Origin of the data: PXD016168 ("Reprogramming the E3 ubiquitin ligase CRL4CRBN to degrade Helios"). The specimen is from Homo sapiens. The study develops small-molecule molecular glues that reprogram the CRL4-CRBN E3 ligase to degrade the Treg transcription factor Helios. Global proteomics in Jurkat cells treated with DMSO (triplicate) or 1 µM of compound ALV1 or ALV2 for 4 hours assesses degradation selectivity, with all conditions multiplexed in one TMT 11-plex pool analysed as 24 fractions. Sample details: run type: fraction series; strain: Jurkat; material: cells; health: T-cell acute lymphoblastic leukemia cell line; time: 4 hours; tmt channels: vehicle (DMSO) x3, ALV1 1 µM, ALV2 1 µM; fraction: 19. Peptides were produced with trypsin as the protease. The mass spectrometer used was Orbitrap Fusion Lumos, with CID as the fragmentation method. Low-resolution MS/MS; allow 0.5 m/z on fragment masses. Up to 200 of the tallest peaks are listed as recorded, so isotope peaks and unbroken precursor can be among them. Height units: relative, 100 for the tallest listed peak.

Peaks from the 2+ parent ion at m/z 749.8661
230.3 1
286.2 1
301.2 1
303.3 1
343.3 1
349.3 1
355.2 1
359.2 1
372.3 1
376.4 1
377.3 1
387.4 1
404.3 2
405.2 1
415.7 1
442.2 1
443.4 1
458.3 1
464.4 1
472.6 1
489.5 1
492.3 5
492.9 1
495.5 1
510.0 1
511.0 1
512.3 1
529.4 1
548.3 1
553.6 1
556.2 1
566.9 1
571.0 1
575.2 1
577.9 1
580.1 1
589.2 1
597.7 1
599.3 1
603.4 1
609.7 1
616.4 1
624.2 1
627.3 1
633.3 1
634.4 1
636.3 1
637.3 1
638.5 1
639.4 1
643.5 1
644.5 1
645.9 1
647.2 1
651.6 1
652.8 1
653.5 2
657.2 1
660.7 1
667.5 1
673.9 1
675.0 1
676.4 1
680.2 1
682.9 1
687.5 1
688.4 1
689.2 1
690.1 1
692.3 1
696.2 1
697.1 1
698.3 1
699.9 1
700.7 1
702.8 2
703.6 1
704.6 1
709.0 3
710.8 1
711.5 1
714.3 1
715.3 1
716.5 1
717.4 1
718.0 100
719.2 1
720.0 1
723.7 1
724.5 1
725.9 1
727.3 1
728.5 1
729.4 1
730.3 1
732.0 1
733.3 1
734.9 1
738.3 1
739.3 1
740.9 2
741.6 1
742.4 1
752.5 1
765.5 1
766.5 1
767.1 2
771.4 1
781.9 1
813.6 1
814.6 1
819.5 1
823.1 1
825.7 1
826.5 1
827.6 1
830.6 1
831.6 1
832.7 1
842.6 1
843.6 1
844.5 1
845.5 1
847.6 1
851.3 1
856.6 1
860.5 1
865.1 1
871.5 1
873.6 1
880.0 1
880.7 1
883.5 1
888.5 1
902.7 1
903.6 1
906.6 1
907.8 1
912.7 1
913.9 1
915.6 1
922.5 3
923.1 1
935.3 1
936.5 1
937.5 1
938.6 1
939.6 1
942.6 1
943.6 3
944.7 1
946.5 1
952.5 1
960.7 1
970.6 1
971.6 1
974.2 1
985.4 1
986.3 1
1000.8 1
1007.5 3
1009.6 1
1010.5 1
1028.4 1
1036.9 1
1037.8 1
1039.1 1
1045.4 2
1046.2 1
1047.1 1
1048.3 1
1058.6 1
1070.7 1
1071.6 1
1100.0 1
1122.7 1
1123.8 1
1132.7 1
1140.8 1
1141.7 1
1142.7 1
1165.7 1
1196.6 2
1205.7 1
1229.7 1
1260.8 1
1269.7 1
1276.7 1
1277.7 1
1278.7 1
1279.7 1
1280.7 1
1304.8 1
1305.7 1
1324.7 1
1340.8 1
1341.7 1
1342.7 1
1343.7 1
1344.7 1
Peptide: [TMT6plex]-FDMLM[Oxidation]SPEGAR, probability 0.55 or [TMT6plex]-FDM[Oxidation]LMSPEGAR, probability 0.35
From protein: Leucine-rich repeat-containing protein 20 (LRRC20, Q8TCA0); Protein positions: 170-180; Organism: Homo sapiens
Annotation (best match):
492.3 b2+
1007.5 y9+